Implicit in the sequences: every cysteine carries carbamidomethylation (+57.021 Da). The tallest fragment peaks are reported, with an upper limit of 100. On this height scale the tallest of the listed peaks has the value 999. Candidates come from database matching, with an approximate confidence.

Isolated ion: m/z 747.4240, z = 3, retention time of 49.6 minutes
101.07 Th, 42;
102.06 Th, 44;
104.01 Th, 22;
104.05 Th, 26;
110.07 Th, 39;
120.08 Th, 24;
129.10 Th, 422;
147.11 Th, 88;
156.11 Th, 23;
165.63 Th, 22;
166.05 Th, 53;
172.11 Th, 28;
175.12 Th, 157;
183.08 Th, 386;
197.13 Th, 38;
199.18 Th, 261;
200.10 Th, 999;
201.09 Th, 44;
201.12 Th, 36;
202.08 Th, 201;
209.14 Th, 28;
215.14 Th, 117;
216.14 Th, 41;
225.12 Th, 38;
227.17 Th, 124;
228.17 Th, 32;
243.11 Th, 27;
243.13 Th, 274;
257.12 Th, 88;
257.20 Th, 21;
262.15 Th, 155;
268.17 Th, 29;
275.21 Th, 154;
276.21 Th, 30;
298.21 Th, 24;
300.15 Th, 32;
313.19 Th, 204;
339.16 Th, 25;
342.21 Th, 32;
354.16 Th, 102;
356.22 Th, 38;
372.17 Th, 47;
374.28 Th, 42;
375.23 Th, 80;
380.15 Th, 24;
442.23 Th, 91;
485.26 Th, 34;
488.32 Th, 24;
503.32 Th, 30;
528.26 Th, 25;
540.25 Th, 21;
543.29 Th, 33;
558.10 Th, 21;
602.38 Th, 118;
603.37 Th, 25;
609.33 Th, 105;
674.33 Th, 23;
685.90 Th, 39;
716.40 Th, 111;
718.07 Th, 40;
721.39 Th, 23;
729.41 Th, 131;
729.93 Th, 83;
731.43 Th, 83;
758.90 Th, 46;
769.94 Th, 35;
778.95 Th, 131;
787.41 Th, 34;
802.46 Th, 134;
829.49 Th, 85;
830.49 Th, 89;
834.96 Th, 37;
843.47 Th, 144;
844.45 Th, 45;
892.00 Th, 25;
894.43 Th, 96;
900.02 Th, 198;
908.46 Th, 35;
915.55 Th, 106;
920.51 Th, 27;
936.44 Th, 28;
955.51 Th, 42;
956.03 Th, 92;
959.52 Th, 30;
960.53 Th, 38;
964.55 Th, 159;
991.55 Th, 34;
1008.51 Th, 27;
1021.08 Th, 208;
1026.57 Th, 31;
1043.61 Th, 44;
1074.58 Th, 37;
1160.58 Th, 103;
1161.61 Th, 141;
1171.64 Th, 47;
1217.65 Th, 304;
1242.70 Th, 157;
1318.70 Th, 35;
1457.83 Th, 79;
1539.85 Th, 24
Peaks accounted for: y1 = 147.11; y2 = 275.21; y3 = 374.28; y4 = 503.32; y5 = 602.38; y6 = 731.43; y7 = 802.46; y8 = 915.55; y9 = 1043.61; y11 = 1242.70; y12++ = 685.90; y13 = 1457.83; y13++ = 729.41; y14++ = 778.95; y15++ = 843.47; y16++ = 900.02; y17++ = 964.55; y18++ = 1021.08; b2 = 200.10; b3 = 313.19; b4 = 442.23; y1-H2O = 129.10; y2-H2O = 257.20; y9-NH3 = 1026.57; y14-NH3 = 1539.85; y14-H2O++ = 769.94; y15-NH3++ = 834.96; y17-NH3++ = 956.03; b2-NH3 = 183.08; a2 = 172.11; int. AE = 201.09; int. LE-CO = 215.14; int. SK = 216.14; int. LE-H2O = 225.12; int. VK = 228.17; int. LE = 243.13; int. QQ = 257.12; int. AEV = 300.15; int. ELE-H2O = 354.16; int. LEL = 356.22; int. ELE = 372.17; int. LELE = 485.26; imm. Q = 101.07; imm. E = 102.06
Putative IDs:
* AQLELEVSKAQQLAEVEVKK, 99%
PTMs: none
Calculated monoisotopic mass: 2239.2424 Da
Cleavages seen: 17 of 19
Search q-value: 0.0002
Source protein: Major vault protein (MVP, Q14764)
Protein positions: 775-794
Order not shown by the fragments: A1-Q2, A10-Q11

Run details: The sample derives from Homo sapiens. Recorded for this sample: run type: fraction series; material: kidney cortex biopsy, pooled; fraction: gel slice 07. Enzymatic digestion was performed using trypsin. MS instrument: Q Exactive HF.